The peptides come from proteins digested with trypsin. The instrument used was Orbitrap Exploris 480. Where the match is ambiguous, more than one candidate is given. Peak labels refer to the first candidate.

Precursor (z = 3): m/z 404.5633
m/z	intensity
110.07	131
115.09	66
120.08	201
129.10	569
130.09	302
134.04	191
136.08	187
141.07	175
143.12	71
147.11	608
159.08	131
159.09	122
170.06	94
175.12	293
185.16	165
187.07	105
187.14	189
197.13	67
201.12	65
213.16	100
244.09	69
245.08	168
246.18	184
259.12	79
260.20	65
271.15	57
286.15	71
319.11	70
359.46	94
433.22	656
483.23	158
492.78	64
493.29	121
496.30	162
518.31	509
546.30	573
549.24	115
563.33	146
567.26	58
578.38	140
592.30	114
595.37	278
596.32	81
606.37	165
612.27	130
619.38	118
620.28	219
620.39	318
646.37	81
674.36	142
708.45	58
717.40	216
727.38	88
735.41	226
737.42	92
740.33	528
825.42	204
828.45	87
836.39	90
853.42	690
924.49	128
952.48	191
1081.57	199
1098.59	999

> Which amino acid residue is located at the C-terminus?
The residue is lysine (K).

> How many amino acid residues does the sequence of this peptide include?
10 residues.

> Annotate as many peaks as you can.
1098.59 y9, 853.42 b7, 147.11 y1, 129.10 y1-H2O, 130.09 y1-NH3, 825.42 a7, 1081.57 y9-NH3, 246.18 y2, 483.23 internal-NRPD, 836.39 b7-NH3, 828.45 y7, 492.78 y8++

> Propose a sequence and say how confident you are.
LNRPDEQLVK
ID confidence: 99%

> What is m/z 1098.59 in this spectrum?
m/z 1098.59 = y9; the last 9 residues (NRPDEQLVK), charge 1+.

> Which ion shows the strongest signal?
The ion at m/z 1098.59 is y9, corresponding to the last 9 residues (NRPDEQLVK), charge 1+.

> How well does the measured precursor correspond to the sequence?
theoretical_mz=404.5629; error=+0.9 ppm.

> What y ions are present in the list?
y1, y2, y7, y8 and y9.